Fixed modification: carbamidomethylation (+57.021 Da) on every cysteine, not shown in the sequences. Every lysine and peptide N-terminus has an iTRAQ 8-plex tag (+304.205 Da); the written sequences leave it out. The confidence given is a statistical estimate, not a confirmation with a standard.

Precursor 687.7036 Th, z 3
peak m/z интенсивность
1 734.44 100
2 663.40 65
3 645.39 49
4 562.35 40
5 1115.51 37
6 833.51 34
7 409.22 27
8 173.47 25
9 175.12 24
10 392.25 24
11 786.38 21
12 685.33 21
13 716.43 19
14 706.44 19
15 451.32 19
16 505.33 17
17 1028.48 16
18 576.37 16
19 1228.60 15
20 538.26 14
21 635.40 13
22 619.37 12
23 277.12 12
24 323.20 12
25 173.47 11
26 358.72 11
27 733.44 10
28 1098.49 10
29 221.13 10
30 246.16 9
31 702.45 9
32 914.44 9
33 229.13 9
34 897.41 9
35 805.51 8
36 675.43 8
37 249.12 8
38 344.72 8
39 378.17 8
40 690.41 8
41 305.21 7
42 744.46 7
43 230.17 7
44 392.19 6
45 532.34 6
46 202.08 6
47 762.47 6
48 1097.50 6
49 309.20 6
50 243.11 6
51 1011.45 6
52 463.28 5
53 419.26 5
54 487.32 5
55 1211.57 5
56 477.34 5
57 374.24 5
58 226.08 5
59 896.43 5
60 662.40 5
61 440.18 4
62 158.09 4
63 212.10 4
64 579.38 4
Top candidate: SLGTAVISNQTFEYAR (0.99)
PTMs: only the fixed ones
Error: +2.2 ppm
Intensity explained: 77%
Bonds covered: 15 of 15
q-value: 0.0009
From protein: Catabolic L-serine/threonine dehydratase (CHA1, P25379)
Species: Saccharomyces cerevisiae
Peak assignments: 175.12 is y1, 246.16 is y2, 409.22 is y3, 538.26 is y4, 685.33 is y5, 786.38 is y6, 914.44 is y7, 1028.48 is y8, 1115.51 is y9, 1228.60 is y10, 392.25 is b1, 505.33 is b2, 562.35 is b3, 663.40 is b4, 734.44 is b5, 833.51 is b6, 158.09 is y1-NH3, 229.13 is y2-NH3, 392.19 is y3-NH3, 896.43 is y7-H2O, 897.41 is y7-NH3, 1011.45 is y8-NH3, 1097.50 is y9-H2O, 1098.49 is y9-NH3, 1211.57 is y10-NH3, 487.32 is b2-H2O, 645.39 is b4-H2O, 716.43 is b5-H2O, 477.34 is a2, 635.40 is a4, 706.44 is a5, 805.51 is a6, 202.08 is int SN, 221.13 is int TF-CO, 243.11 is int NQ, 249.12 is int TF, 277.12 is int FE, 378.17 is int TFE, 440.18 is int FEY, 305.21 is intact tag

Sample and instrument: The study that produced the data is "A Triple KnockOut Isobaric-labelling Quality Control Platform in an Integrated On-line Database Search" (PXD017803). Biological source: Saccharomyces cerevisiae. Cleavage enzyme: trypsin. Fragmentation: HCD.